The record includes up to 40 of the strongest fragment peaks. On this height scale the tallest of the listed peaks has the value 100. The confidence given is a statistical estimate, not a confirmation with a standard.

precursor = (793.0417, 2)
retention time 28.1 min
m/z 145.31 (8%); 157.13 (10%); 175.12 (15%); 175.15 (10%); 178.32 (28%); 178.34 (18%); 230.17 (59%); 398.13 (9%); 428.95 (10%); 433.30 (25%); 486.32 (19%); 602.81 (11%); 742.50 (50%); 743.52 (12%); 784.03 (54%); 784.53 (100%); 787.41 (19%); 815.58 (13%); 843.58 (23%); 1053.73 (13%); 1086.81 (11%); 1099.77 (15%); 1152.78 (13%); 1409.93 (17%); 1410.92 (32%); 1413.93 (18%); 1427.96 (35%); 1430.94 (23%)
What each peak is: 230.17 (cleaved tag); 433.30 (y2); 486.32 (b2); 742.50 (y5); 784.03 (precursor-H2O^2); 784.53 (precursor-NH3^2); 815.58 (a3); 843.58 (b3); 1053.73 (b5); 1099.77 (y6); 1152.78 (b6)
Match: QK(+229.16)K(+229.16)PLVGK(+229.16)
Assignment confidence: strong, 90%
PTMs: a TMT 6/10/11-plex tag on K2, a TMT 6/10/11-plex tag on K3 and a TMT 6/10/11-plex tag on K8
Precursor error: -0.4 ppm
Matched intensity: 57%
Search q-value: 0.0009
Protein: Large ribosomal subunit protein uL4 (RPL4, P36578)
Location: 392-399
Organism: Homo sapiens

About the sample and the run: Species sampled: Homo sapiens. The protease here was trypsin. MS2 spectra: HCD, acquired on Orbitrap Fusion Lumos.